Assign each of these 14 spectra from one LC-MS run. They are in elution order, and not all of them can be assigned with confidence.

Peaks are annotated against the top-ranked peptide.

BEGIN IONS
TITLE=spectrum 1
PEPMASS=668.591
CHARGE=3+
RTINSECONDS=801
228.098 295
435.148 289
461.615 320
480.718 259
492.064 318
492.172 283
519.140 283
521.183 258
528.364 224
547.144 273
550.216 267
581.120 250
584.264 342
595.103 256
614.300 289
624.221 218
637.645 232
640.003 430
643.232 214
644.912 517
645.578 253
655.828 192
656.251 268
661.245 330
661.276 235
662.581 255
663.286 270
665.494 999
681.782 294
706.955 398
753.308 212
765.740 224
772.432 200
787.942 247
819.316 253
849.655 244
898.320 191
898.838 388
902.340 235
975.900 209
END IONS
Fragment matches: 624.221 is b(6)-H2O | 644.912 is y(15)³⁺ | 662.581 is prec-H2O³⁺ | 681.782 is y(10)²⁺ | 898.320 is y(14)²⁺
Proposed peptide: AHSGEC[Carbamidomethyl]PY[Phospho]VC[Carbamidomethyl]DQC[Carbamidomethyl]GKR - 60%

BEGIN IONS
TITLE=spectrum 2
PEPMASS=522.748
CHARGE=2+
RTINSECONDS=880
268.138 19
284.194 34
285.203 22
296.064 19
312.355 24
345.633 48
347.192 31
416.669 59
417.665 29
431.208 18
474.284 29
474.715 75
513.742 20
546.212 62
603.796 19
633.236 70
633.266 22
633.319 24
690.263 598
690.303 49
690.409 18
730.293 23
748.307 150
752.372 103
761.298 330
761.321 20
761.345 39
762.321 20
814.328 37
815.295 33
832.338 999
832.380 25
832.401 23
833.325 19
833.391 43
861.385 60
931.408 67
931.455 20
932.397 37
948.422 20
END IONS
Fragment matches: 284.194 is b(3) | 345.633 is y(5)²⁺ | 416.669 is y(7)²⁺ | 513.742 is prec-H2O²⁺ | 546.212 is y(3) | 633.236 is y(4) | 690.263 is y(5) | 761.298 is y(6) | 814.328 is y(7)-H2O | 815.295 is y(7)-NH3 | 832.338 is y(7) | 931.408 is y(8)
Proposed peptide: LVAAGSY[Phospho]QR - 99%
Elemental formula: C42H70N13O16P
Explained intensity: 70%
Backbone bonds with an ion: 6 of 8

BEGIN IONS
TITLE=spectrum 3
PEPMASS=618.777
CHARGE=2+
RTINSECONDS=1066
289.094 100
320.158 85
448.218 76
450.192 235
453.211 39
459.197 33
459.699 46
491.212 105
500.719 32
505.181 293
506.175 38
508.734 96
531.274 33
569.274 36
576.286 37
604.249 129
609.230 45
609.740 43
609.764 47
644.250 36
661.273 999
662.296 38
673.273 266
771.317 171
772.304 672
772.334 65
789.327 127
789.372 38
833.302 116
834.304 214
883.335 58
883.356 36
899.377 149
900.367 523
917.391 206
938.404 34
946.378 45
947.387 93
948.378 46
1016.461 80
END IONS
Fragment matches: 320.158 is b(3) | 448.218 is b(4) | 450.192 is y(7)-H2O²⁺ | 459.197 is y(7)²⁺ | 505.181 is y(3) | 508.734 is y(8)²⁺ | 576.286 is b(5) | 604.249 is y(4) | 609.764 is prec-H2O²⁺ | 644.250 is y(5)-NH3 | 661.273 is y(5) | 771.317 is y(6)-H2O | 772.304 is y(6)-NH3 | 789.327 is y(6) | 899.377 is y(7)-H2O | 900.367 is y(7)-NH3 | 917.391 is y(7) | 1016.461 is y(8)
Proposed peptide: GYVQQGVY[Phospho]SR - 99%
Elemental formula: C51H78N15O19P
Explained intensity: 72%
Backbone bonds with an ion: 6 of 9

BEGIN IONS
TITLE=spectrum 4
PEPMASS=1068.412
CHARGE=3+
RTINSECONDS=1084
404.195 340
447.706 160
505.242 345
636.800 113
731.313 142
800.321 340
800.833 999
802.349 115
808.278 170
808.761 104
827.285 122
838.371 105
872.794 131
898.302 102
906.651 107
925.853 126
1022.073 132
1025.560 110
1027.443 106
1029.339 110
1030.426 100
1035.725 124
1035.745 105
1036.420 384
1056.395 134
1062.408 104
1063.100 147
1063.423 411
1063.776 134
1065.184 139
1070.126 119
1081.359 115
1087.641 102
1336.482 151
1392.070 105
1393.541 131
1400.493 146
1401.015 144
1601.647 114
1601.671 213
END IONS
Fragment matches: 404.195 is y(3) | 505.242 is y(4) | 808.278 is y(14)²⁺ | 838.371 is b(18)²⁺ | 1027.443 is b(11) | 1035.745 is prec-H3PO4³⁺ | 1062.408 is prec-H2O³⁺ | 1400.493 is b(28)²⁺
Proposed peptide: HSSNSSSGPVSSSSATQSS[Phospho]SSDVDS[Phospho]DATPC[Carbamidomethyl]K - 5%; or HSSNSSSGPVSSSSATQS[Phospho]SSSDVDS[Phospho]DATPC[Carbamidomethyl]K - 5%; or HSSNSSSGPVSSSSATQSSSS[Phospho]DVDS[Phospho]DATPC[Carbamidomethyl]K - 5%; or HSSNSSSGPVSSSSATQSSS[Phospho]SDVDS[Phospho]DATPC[Carbamidomethyl]K - 5%
The site of the modification is ambiguous.

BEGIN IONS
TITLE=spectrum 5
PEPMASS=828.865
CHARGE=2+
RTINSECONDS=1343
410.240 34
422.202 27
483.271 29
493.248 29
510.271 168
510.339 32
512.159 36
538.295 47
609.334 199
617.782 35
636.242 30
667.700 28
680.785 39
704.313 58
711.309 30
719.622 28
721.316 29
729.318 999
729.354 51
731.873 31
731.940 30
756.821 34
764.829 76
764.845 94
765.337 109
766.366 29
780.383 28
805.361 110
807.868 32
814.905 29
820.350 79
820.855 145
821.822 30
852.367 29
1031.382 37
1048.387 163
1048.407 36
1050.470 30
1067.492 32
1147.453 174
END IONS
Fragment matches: 410.240 is PNVV internal | 493.248 is b(6)-NH3 | 510.271 is b(6) | 609.334 is b(7) | 680.785 is y(10)²⁺ | 704.313 is y(5) | 729.318 is y(11)²⁺ | 764.829 is y(12)²⁺ | 765.337 is y(12)²⁺ M+1 | 805.361 is y(6) | 820.350 is prec-NH3²⁺ | 820.855 is prec-NH3²⁺ M+1 | 852.367 is b(8) | 1031.382 is y(7)-NH3 | 1048.387 is y(7) | 1147.453 is y(8)
Proposed peptide: GAAPNVVY[Phospho]TY[Phospho]TGKR - 99%
Elemental formula: C67H107N19O26P2
Explained intensity: 75%
Backbone bonds with an ion: 7 of 13

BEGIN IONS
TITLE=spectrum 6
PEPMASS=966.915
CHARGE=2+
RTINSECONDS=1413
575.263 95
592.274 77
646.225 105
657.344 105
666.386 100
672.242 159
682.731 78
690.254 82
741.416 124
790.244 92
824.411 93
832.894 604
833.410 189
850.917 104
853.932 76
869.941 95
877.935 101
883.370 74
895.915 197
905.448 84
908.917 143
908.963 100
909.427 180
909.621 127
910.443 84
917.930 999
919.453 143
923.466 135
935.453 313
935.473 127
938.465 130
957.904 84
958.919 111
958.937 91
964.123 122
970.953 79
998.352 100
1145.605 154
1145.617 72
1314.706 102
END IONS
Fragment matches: 657.344 is y(12)²⁺ | 690.254 is b(7)-H3PO4 | 832.894 is y(15)²⁺ | 917.930 is prec-H3PO4²⁺ | 935.473 is y(8) | 957.904 is prec-H2O²⁺ | 998.352 is b(9) | 1145.605 is y(10)
Proposed peptide: TS[Phospho]PSS[Phospho]PAPLPHQEATPR - 55%; or TS[Phospho]PS[Phospho]SPAPLPHQEATPR - 25%
The site of the modification is ambiguous.

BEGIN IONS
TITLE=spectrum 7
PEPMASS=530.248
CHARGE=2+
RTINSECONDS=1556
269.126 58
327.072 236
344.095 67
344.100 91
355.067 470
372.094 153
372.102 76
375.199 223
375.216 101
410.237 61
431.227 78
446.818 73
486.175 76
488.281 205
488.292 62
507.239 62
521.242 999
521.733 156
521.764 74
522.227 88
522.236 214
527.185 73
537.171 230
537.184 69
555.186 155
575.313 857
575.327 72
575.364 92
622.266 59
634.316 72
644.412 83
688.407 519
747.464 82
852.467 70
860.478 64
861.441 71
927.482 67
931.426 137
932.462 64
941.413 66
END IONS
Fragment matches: 344.100 is a(2) | 355.067 is b(2)-NH3 | 372.094 is b(2) | 375.199 is y(3) | 488.281 is y(4) | 521.242 is prec-H2O²⁺ | 521.733 is prec-NH3²⁺ | 555.186 is b(4)-NH3 | 575.313 is y(5) | 931.426 is y(7)
Proposed peptide: QY[Phospho]LSIAER - 99%
Elemental formula: C43H71N12O17P
Explained intensity: 53%
Backbone bonds with an ion: 5 of 7

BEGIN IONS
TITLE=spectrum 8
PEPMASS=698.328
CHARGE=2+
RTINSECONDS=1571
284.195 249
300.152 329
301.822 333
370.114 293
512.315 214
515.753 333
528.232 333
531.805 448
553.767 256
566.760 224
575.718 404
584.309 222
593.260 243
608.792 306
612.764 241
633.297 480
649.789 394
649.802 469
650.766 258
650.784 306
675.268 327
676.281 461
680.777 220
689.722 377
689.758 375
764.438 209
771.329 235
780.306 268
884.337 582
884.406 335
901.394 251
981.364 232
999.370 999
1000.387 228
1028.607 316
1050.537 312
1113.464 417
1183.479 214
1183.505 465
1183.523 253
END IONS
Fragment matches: 284.195 is b(3) | 300.152 is AID internal | 512.315 is b(5) | 584.309 is y(6)-H3PO4 | 884.337 is y(8) | 901.394 is y(9)-H3PO4 | 981.364 is y(9)-H2O | 999.370 is y(9) | 1183.479 is y(11)
Proposed peptide: VIAIDSDAES[Phospho]PAK - 90%
Elemental formula: C56H95N14O25P
Explained intensity: 25%
Backbone bonds with an ion: 4 of 12

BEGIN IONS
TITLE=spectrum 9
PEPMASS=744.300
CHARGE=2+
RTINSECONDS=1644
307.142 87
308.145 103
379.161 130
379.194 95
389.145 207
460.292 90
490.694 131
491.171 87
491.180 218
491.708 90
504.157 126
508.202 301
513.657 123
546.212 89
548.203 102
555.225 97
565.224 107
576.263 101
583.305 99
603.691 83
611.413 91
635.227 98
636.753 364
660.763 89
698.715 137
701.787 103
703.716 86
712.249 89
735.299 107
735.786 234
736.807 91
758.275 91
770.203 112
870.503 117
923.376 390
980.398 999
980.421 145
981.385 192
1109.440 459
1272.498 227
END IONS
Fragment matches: 307.142 is y(2) | 379.161 is b(3) | 490.694 is y(7)²⁺ | 491.180 is b(4)-NH3 | 508.202 is b(4) | 546.212 is y(8)-H2O²⁺ | 548.203 is b(5)-NH3 | 555.225 is y(8)²⁺ | 565.224 is b(5) | 636.753 is y(9)²⁺ | 735.299 is prec-H2O²⁺ | 735.786 is prec-NH3²⁺ | 923.376 is y(6) | 980.398 is y(7) | 1109.440 is y(8) | 1272.498 is y(9)
Proposed peptide: TNYEGPY[Phospho]YIC[Carbamidomethyl]K - 65%; or TNYEGPYY[Phospho]IC[Carbamidomethyl]K - 30%
The site of the modification is ambiguous.

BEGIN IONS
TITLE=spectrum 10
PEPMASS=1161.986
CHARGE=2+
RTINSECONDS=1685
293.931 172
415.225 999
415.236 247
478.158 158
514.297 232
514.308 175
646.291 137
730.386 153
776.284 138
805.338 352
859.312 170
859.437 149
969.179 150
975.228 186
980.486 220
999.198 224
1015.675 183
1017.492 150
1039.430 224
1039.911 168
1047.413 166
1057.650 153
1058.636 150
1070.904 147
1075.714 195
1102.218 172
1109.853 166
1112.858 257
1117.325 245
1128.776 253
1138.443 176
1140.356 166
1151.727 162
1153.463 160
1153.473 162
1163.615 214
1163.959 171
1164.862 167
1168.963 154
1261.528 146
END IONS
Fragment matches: 730.386 is y(8) | 1153.473 is prec-NH3²⁺
Proposed peptide: EDASAEDSC[Carbamidomethyl]AEAAASGAADGATAPK - 60%

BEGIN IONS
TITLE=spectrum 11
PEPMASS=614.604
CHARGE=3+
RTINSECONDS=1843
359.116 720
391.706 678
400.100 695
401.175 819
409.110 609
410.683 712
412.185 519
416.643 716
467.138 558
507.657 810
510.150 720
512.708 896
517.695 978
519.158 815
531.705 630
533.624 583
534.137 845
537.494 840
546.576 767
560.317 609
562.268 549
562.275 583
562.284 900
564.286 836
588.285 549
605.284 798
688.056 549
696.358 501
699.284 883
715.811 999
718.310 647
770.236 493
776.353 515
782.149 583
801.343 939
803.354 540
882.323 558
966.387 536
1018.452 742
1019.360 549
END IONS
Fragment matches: 412.185 is b(4) | 512.708 is y(8)-NH3²⁺ | 562.275 is y(4) | 715.811 is y(11)²⁺ | 801.343 is b(7)
Proposed peptide: DAPQPYELNT[Phospho]AINC[Carbamidomethyl]R - 55%; or DAPQPY[Phospho]ELNTAINC[Carbamidomethyl]R - 5%
The site of the modification is ambiguous.

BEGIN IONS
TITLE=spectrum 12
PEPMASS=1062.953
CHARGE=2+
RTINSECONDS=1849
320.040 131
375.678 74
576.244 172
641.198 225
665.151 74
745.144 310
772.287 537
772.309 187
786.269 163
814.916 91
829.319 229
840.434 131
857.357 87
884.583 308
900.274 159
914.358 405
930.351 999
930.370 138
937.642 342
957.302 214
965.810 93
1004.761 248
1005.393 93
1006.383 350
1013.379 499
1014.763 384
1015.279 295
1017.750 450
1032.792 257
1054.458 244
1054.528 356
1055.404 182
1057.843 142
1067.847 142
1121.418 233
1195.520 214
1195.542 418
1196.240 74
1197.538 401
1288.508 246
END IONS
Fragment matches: 772.287 is b(6) | 829.319 is b(7) | 930.351 is b(8) | 1054.458 is prec-NH3²⁺ | 1195.542 is y(10) | 1288.508 is b(12)
Proposed peptide: ASEQIY[Phospho]GTPSSSPYEC[Carbamidomethyl]LR - 60%

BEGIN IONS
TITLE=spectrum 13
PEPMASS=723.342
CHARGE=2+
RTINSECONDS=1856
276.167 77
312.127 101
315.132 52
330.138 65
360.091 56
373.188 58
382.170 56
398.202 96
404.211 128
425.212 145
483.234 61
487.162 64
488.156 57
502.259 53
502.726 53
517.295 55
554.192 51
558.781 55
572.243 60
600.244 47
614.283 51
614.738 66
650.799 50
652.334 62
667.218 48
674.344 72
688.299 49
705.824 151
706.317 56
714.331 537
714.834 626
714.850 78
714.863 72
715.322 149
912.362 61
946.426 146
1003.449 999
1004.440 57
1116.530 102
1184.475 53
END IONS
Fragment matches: 312.127 is b(3)-H2O | 330.138 is b(3) | 404.211 is y(3) | 425.212 is b(4)-H2O | 517.295 is y(4) | 650.799 is y(11)-NH3²⁺ | 674.344 is prec-H3PO4²⁺ | 714.331 is prec-H2O²⁺ | 714.834 is prec-NH3²⁺ | 912.362 is b(8)-NH3 | 946.426 is y(7) | 1003.449 is y(8) | 1116.530 is y(9)
Proposed peptide: QNSIGSY[Phospho]VLQEK - 85%
Elemental formula: C59H97N16O24P
Explained intensity: 63%
Backbone bonds with an ion: 5 of 11

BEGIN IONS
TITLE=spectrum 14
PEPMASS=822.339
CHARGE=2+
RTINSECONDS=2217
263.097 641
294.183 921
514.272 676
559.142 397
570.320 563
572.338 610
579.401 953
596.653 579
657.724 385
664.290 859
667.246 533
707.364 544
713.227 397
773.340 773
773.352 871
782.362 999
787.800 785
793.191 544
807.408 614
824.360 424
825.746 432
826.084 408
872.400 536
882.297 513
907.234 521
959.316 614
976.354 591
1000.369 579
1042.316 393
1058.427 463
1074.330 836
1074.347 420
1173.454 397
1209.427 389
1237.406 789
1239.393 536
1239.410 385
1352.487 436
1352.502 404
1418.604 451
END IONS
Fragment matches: 294.183 is y(2) | 570.320 is y(4) | 667.246 is b(10)-NH3²⁺ | 773.352 is prec-H3PO4²⁺ | 959.316 is b(7) | 1074.347 is b(8) | 1237.406 is b(9)
Proposed peptide: [Acetyl]-GTRDDEY[Phospho]DYLFK - 85%
Elemental formula: C70H99N16O28P
Explained intensity: 20%
Backbone bonds with an ion: 4 of 11

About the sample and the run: The sample under study is from Homo sapiens. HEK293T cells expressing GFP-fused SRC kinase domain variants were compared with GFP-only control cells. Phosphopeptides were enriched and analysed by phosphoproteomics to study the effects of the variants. Sample conditions: strain: HEK293T; material: cell lysate; extract: TiO2 phosphopeptide enrichment. The protease here was trypsin.